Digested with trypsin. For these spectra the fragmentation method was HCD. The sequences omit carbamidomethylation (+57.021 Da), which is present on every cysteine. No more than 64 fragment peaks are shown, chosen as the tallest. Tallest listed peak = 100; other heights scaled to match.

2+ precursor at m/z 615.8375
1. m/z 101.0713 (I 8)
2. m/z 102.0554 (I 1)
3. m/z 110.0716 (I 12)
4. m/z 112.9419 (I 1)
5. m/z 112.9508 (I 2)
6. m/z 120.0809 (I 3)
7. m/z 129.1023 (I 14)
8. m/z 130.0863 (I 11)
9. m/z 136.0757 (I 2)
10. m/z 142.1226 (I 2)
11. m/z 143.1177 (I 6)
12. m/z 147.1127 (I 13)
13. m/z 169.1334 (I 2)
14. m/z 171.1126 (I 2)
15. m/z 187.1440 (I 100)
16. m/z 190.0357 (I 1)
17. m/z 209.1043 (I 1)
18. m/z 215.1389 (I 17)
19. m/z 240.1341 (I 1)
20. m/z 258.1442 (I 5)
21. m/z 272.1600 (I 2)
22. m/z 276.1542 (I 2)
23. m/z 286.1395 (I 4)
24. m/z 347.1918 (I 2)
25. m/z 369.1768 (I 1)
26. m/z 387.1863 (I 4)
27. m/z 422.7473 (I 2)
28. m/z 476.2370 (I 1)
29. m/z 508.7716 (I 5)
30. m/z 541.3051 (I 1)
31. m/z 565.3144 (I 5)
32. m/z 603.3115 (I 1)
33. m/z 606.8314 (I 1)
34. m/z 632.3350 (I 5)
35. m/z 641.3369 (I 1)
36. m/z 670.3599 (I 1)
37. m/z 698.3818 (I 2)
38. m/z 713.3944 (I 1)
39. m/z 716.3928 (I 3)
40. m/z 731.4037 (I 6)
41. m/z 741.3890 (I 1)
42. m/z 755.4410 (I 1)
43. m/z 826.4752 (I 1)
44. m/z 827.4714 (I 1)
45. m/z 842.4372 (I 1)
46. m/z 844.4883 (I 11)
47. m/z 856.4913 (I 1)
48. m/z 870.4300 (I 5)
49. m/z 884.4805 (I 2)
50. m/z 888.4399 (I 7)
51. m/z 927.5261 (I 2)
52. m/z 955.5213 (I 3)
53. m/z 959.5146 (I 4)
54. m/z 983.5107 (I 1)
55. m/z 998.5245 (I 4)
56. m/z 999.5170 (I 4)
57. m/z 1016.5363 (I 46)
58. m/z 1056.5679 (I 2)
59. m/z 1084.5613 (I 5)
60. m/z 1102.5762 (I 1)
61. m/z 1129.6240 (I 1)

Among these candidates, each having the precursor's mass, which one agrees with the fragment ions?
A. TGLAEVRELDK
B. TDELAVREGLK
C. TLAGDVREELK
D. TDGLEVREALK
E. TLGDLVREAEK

The answer is E.

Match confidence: 0.99
Peak identities: 147.1127 y1, 276.1542 y2, 347.1918 y3, 476.2370 y4, 632.3350 y5, 731.4037 y6, 844.4883 y7, 422.7473 y7²⁺, 959.5146 y8, 1016.5363 y9, 508.7716 y9²⁺, 1129.6240 y10, 565.3144 y10²⁺, 215.1389 b2, 272.1600 b3, 387.1863 b4, 755.4410 b7, 884.4805 b8, 955.5213 b9, 1084.5613 b10, 129.1023 y1-H2O, 130.0863 y1-NH3, 258.1442 y2-H2O, 713.3944 y6-H2O, 826.4752 y7-H2O, 998.5245 y9-H2O, 999.5170 y9-NH3, 369.1768 b4-H2O, 187.1440 a2, 856.4913 a8, 927.5261 a9, 1056.5679 a10, 606.8314 prec-H2O²⁺, 143.1177 internal LG-CO, 171.1126 internal LG, 286.1395 internal LGD, 102.0554 E immonium, 827.4714 y7-H2O+i